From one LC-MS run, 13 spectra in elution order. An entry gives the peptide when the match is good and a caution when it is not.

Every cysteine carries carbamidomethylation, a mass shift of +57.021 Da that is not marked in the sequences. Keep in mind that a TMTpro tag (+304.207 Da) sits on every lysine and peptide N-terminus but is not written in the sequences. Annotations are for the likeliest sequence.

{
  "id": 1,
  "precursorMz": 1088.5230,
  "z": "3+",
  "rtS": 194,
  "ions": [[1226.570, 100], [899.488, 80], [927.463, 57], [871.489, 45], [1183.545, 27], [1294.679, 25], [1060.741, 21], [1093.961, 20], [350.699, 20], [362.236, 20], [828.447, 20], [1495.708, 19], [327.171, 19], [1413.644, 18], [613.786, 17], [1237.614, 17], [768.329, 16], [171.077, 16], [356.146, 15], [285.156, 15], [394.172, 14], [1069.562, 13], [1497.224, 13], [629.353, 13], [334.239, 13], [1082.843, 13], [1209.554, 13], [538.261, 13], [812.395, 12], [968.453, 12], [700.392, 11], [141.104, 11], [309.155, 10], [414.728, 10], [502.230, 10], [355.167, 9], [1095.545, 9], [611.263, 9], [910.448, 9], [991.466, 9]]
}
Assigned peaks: 927.463 is y_10, 1226.570 is y_13 +P(ox)GE, 613.786 is y_13^2, 362.236 is b_1 +G, 629.353 is b_4 +PP(ox)G, 700.392 is b_5 +A, 828.447 is b_7 +AG, 899.488 is b_8 +A, 1069.562 is b_10 +P(ox)G, 1294.679 is b_12 +PQ, 910.448 is y_10-NH3, 1209.554 is y_13-NH3, 334.239 is a_1, 871.489 is a_8, 1082.843 is parent-NH3^3, 171.077 is int P(ox)G
Candidate: GPP(ox)GAAGAP(ox)GPQGFQGPAGEP(ox)GEP(ox)GQTGPAGAR
Estimated confidence: very low
Runners-up: none

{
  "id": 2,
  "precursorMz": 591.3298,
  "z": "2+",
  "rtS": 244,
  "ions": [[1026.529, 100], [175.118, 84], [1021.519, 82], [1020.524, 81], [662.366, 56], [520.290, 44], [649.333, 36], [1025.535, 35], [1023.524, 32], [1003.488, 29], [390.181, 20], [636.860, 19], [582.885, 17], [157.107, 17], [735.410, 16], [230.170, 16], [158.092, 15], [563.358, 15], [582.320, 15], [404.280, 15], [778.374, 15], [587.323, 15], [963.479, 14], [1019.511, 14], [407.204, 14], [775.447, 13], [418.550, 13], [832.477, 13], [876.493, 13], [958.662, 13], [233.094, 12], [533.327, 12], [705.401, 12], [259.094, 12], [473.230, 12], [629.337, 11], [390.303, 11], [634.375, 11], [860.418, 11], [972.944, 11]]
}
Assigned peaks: 175.118 is y_1 +R, 407.204 is y_3 +TM, 520.290 is y_4 +I, 649.333 is y_5 +E, 778.374 is y_6 +E, 404.280 is b_1 +V, 533.327 is b_2 +E, 662.366 is b_3 +E, 775.447 is b_4 +I, 876.493 is b_5 +T, 157.107 is y_1-H2O, 158.092 is y_1-NH3, 390.181 is y_3-NH3, 634.375 is a_3, 582.320 is parent-H2O^2
Candidate: VEEITMR
Estimated confidence: very high
Runners-up: none

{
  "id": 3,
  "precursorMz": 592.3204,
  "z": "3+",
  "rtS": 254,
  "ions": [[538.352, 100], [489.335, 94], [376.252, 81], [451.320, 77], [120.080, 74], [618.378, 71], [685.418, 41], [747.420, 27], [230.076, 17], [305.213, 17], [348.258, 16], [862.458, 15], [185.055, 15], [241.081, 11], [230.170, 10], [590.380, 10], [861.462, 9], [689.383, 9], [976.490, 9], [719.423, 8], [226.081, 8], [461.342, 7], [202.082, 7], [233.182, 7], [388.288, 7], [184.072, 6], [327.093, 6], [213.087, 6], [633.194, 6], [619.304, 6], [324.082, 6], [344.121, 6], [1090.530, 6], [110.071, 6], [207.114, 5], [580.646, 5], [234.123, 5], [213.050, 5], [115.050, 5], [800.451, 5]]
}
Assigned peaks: 451.320 is y_1 +K, 538.352 is y_2 +S, 685.418 is y_3 +F, 376.252 is b_1 +A, 489.335 is b_2 +I, 618.378 is b_3 +E, 747.420 is b_4 +E, 976.490 is b_6 +N(deam)N, 1090.530 is b_7 +N, 348.258 is a_1, 461.342 is a_2, 590.380 is a_3, 719.423 is a_4, 202.082 is int N(deam)N-CO, 230.076 is int N(deam)N, 344.121 is int N(deam)NN, 120.080 is imm(F), 305.213 is cleaved tag
Candidate: AIEEN(deam)NNFSK
Estimated confidence: very low
Runners-up: AIEENNN(deam)FSK - very low; AIEENN(deam)NFSK - very low

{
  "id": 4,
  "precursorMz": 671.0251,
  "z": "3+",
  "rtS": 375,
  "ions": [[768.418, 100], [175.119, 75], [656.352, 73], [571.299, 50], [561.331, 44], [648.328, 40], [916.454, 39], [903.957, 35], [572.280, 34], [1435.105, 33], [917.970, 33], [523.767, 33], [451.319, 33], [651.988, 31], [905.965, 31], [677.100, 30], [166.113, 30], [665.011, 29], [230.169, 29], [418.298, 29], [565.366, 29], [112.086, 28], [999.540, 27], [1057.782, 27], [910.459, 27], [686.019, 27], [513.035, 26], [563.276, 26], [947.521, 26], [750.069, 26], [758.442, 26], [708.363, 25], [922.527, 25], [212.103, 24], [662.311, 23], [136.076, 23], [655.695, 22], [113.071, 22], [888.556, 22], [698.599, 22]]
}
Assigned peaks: none
Candidate: not identified

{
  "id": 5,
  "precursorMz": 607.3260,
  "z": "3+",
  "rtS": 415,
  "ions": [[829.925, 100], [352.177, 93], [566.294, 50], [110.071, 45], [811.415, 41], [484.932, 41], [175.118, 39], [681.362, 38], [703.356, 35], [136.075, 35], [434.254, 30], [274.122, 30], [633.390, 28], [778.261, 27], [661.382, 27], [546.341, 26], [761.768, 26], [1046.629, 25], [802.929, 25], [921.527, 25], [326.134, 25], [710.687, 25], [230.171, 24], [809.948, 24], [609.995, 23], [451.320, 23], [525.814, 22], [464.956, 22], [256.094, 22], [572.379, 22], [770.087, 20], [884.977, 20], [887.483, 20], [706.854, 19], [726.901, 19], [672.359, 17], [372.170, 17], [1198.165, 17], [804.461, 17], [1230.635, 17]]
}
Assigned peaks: 175.118 is y_1 +R, 566.294 is y_4 +YID, 703.356 is y_5 +H, 352.177 is y_5^2, 887.483 is y_7 +LA, 434.254 is b_1 +E, 110.071 is imm(H), 136.075 is imm(Y)
Candidate: ELN(deam)DRLAHYIDR
Estimated confidence: moderate
Runners-up: ELNDRLAHYIDR via the M+1 peak - very low

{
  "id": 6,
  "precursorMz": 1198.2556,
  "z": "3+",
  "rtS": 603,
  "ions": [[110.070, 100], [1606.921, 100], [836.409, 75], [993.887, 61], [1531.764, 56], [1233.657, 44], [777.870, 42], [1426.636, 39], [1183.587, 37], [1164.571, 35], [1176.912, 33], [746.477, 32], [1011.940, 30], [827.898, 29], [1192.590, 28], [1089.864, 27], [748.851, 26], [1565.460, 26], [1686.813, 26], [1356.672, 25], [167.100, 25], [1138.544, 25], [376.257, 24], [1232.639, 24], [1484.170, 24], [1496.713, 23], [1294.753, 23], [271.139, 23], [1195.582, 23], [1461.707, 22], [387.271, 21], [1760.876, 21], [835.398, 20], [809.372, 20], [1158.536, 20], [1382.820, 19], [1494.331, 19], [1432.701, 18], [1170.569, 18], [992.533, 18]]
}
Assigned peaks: 387.271 is y_3 +VIR, 1232.639 is y_11, 1531.764 is y_15, 376.257 is b_1 +A, 746.477 is b_5, 992.533 is b_7 +MD, 1496.713 is b_11, 1432.701 is b_11-CH4SO, 110.070 is imm(H)
Candidate: AVLASMDNENM(ox)HTPDIGGQGTTSEAIQDVIR via the M+2 peak
Estimated confidence: low
Runners-up: AVLASM(ox)DNENMHTPDIGGQGTTSEAIQDVIR via the M+2 peak - very low

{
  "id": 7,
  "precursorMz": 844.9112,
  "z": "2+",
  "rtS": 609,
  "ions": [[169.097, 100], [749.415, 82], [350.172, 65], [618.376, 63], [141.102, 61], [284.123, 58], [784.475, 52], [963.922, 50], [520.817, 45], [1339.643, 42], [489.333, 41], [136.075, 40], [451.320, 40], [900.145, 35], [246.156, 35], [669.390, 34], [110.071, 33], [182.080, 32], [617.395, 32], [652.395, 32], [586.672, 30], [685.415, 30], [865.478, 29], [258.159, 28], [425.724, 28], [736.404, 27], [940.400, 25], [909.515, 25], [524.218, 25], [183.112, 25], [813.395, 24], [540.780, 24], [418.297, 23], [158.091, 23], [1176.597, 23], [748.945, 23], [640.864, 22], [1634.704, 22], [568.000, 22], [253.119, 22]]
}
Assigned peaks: 182.080 is y_1 +Y, 253.119 is y_2 +A, 350.172 is y_3 +P, 940.400 is y_9, 418.297 is b_1 +L, 489.333 is b_2 +A, 618.376 is b_3 +E, 749.415 is b_4 +M, 1339.643 is b_10, 284.123 is int PAD, 136.075 is imm(Y)
Candidate: LAEMPADSGYPAY
Estimated confidence: very high
Runners-up: none

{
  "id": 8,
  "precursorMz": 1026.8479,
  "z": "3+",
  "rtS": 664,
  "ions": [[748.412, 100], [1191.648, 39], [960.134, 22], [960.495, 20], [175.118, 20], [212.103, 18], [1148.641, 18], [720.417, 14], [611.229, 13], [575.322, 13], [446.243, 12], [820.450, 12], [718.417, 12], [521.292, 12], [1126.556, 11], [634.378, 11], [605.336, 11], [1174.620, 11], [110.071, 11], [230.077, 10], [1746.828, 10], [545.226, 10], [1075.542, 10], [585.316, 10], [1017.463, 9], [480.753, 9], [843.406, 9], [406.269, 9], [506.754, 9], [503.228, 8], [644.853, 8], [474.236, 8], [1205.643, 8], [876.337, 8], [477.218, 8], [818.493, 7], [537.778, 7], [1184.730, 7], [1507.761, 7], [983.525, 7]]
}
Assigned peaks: 175.118 is y_1 +R, 605.336 is y_5, 718.417 is y_6 +L, 1191.648 is y_10, 406.269 is b_1 +T, 521.292 is b_2 +D, 634.378 is b_3 +L, 748.412 is b_4 +N, 960.495 is b_6 +PD, 1174.620 is y_10-NH3, 1746.828 is y_16-NH3, 720.417 is a_4, 212.103 is int NP, 230.077 is int DN, 474.236 is int PNYV
Candidate: TDLNPDNLQGGDDLDPNYVLSSR(cit)VR
Estimated confidence: low
Runners-up: none

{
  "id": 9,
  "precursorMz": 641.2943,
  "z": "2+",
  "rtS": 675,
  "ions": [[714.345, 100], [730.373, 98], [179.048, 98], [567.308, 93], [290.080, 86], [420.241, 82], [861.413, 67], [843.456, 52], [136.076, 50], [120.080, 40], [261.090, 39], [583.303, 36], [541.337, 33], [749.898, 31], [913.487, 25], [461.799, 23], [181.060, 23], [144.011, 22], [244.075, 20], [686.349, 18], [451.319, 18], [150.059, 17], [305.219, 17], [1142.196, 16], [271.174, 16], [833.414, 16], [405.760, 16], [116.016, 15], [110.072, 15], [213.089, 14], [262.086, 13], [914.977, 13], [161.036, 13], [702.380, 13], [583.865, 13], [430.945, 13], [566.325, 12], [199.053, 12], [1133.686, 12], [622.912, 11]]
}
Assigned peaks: 179.048 is y_1 +C, 420.241 is b_1 +D, 583.303 is b_2 +Y, 714.345 is b_3 +M, 861.413 is b_4 +F, 161.036 is y_1-H2O, 290.080 is y_2-H2O, 686.349 is a_3, 833.414 is a_4, 120.080 is imm(F), 136.076 is imm(Y)
Candidate: DYMFLEC
Estimated confidence: high
Runners-up: none

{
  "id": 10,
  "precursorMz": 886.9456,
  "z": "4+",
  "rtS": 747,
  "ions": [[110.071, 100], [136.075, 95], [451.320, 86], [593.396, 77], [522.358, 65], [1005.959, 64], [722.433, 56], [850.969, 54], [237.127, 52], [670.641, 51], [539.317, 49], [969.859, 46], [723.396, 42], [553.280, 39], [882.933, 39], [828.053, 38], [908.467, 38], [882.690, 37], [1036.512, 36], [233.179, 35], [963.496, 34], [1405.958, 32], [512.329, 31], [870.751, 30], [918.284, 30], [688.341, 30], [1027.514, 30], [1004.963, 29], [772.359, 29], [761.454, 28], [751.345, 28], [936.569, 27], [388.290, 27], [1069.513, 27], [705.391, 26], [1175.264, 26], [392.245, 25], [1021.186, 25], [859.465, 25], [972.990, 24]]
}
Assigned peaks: 451.320 is y_1 +K, 522.358 is y_2 +A, 593.396 is y_3 +A, 722.433 is y_4 +E, 936.569 is y_6 +TI, 1036.512 is y_15^2, 392.245 is b_1 +S, 539.317 is b_2 +F, 723.396 is b_4 +PS, 963.496 is y_14-H2O^2, 1027.514 is y_15-H2O^2, 705.391 is b_4-H2O, 882.690 is parent-NH3^4, 110.071 is imm(H), 136.075 is imm(Y)
Candidate: SFPSYYTSHVQEEQIEVEETIEAAK with a sodium ion in place of a proton (+21.982 Da) (unlocalised)
Estimated confidence: low
Runners-up: none

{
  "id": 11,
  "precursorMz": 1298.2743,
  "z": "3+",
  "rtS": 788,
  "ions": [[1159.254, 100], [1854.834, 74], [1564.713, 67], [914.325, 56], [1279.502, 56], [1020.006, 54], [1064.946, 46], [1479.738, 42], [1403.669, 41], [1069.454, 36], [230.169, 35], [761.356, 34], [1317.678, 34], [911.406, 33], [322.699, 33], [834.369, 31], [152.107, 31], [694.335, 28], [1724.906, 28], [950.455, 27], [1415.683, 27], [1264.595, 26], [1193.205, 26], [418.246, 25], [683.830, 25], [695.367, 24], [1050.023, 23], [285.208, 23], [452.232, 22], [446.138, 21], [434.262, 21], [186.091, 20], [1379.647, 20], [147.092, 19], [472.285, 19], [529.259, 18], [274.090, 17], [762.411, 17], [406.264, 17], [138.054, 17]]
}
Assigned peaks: 472.285 is y_4, 834.369 is y_7 +DSC, 1564.713 is y_13, 434.262 is b_1 +E, 694.335 is b_3 +EM, 1069.454 is b_6 +EMD, 1020.006 is b_12^2, 1403.669 is y_22-NH3^2, 406.264 is a_1
Candidate: EEMEMDPKPDLDSDSWCLLGTDSCRPSL via the M+1 peak
Estimated confidence: moderate
Runners-up: none

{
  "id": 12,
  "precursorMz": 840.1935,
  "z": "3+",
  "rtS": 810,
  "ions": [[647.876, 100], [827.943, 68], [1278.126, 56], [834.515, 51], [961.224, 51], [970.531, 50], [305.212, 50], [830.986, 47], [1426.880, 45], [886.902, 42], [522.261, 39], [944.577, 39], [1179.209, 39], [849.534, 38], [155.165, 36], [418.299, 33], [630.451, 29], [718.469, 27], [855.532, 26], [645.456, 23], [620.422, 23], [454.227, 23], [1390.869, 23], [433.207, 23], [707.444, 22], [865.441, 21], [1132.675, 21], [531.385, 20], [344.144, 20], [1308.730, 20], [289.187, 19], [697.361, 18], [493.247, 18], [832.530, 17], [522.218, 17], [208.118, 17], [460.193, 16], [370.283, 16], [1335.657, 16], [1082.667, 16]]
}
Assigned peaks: 855.532 is y_4, 1082.667 is y_6 +LN, 1308.730 is y_8 +PE, 944.577 is y_10^2 +KF, 418.299 is b_1 +L, 531.385 is b_2 +L, 630.451 is b_3 +V, 718.469 is b_7^2
Candidate: LLVKFPELNYQLK via the M+1 peak
Estimated confidence: very high
Runners-up: none

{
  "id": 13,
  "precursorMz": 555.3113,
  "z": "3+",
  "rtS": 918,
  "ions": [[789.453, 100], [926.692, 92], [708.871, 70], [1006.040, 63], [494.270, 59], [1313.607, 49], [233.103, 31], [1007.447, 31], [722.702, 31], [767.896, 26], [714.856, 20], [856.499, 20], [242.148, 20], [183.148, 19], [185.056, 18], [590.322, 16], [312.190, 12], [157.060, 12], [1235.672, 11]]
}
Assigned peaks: 494.270 is y_7^2, 789.453 is b_4
Candidate: ELEIEERERR via the M+1 peak
Estimated confidence: very low
Runners-up: none

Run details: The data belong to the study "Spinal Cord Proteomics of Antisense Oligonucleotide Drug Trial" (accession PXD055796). Sample source (organism): Homo sapiens. The sample: run type: fraction series; material: spinal cord tissue; extract: high-pH reversed-phase peptide fraction; fraction: 57. Cleaved with trypsin. MS/MS on Orbitrap Astral, fragmentation by HCD.